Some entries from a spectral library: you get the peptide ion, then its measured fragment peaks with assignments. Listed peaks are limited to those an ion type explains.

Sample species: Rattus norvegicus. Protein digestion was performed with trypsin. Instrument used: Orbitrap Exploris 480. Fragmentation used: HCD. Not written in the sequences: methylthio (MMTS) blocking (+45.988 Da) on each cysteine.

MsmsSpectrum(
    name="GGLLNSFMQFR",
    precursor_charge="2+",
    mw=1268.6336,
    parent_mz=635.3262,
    ions=[(929.430,100,"y7"),(228.134,67,"b3"),(815.384,50,"y6"),(728.356,32,"y5"),(581.283,29,"y4"),(1042.514,23,"y8"),(912.410,22,"y7-NH3"),(175.119,18,"y1"),(120.081,13,"Imm-F"),(450.246,11,"y3"),(322.187,9,"y2"),(1025.494,7,"y8-NH3"),(911.416,6,"y7-H2O")]
)
Probability correct: 99%

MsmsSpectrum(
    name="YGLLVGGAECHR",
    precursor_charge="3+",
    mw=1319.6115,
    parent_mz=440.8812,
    ions=[(110.071,100,"Imm-H"),(136.076,86,"Imm-Y"),(775.298,62,"y7"),(175.119,43,"y1"),(874.374,21,"y8"),(221.092,18,"b2"),(284.197,17,"internal-GLL"),(437.687,16,"y8^2"),(388.153,14,"y7^2"),(718.279,13,"y6"),(590.216,11,"y4"),(461.182,10,"y3")]
)
Probability correct: 99%

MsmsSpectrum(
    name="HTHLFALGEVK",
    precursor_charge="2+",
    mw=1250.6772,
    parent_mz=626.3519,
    ions=[(617.340,100,"parent-H2O^2"),(110.071,78,"Imm-H"),(239.114,69,"b2"),(1013.577,62,"y9"),(147.113,36,"y1"),(246.181,34,"y2"),(763.434,29,"y7"),(876.519,28,"y8"),(1006.512,24,"b9"),(129.102,23,"y1-H2O"),(557.816,20,"y10^2"),(1114.625,19,"y10"),(130.086,17,"y1-NH3"),(251.150,15,"internal-HL"),(223.156,14,"internal-HL-CO"),(503.758,13,"b9^2"),(507.292,12,"y9^2"),(616.369,12,"y6"),(432.246,11,"y4"),(707.359,11,"b6"),(211.119,10,"a2"),(489.256,9,"b4"),(820.453,8,"b7"),(120.081,8,"Imm-F"),(494.750,7,"b9-H2O^2")]
)
Probability correct: 90%

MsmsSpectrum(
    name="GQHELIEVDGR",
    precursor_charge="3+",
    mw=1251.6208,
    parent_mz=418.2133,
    ions=[(575.278,100,"y5"),(232.140,95,"y2"),(347.167,75,"y3"),(565.272,74,"b5"),(446.235,64,"y4"),(110.071,58,"Imm-H"),(452.188,46,"b4"),(557.267,31,"y5-H2O"),(678.355,20,"b6"),(175.118,17,"y1"),(807.395,14,"b7"),(537.279,13,"a5"),(158.093,9,"a2"),(323.148,8,"b3"),(306.120,8,"b3-NH3"),(267.109,8,"internal-HE"),(223.622,8,"y4^2"),(330.138,7,"y3-NH3")]
)
Probability correct: 99%

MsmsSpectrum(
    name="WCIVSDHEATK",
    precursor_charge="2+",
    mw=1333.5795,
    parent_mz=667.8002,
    ions=[(886.428,100,"y8"),(336.083,81,"b2"),(159.092,74,"Imm-W"),(787.357,71,"y7"),(999.515,63,"y9"),(308.088,44,"a2"),(1148.508,36,"y10"),(147.113,27,"y1"),(129.102,22,"y1-H2O"),(585.301,22,"y5"),(449.162,18,"b3"),(500.259,17,"y9^2")]
)
Probability correct: 99%